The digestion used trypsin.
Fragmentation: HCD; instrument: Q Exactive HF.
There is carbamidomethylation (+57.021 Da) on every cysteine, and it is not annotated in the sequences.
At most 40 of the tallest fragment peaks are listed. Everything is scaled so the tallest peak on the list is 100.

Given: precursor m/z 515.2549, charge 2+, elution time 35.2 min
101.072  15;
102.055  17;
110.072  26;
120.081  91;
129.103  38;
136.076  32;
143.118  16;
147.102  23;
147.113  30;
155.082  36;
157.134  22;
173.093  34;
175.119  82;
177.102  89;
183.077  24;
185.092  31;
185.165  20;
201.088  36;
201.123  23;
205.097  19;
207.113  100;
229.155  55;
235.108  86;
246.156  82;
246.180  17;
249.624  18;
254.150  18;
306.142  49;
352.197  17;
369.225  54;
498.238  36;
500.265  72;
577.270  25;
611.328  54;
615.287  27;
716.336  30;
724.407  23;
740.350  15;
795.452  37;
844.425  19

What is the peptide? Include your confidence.
1) EALTDMPPR: high, 99%

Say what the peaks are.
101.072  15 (?);
102.055  17 (a(1));
110.072  26 (?);
120.081  91 (?);
129.103  38 (?);
136.076  32 (?);
143.118  16 (?);
147.102  23 (?);
147.113  30 (?);
155.082  36 (?);
157.134  22 (?);
173.093  34 (a(2));
175.119  82 (y(1));
177.102  89 (?);
183.077  24 (b(2)-H2O);
185.092  31 (?);
185.165  20 (?);
201.088  36 (b(2));
201.123  23 (?);
205.097  19 (?);
207.113  100 (?);
229.155  55 (?);
235.108  86 (?);
246.156  82 (?);
246.180  17 (?);
249.624  18 (?);
254.150  18 (?);
306.142  49 (?);
352.197  17 (y(3)-NH3);
369.225  54 (y(3));
498.238  36 (?);
500.265  72 (y(4));
577.270  25 (?);
611.328  54 (?);
615.287  27 (y(5));
716.336  30 (y(6));
724.407  23 (?);
740.350  15 (?);
795.452  37 (?);
844.425  19 (?)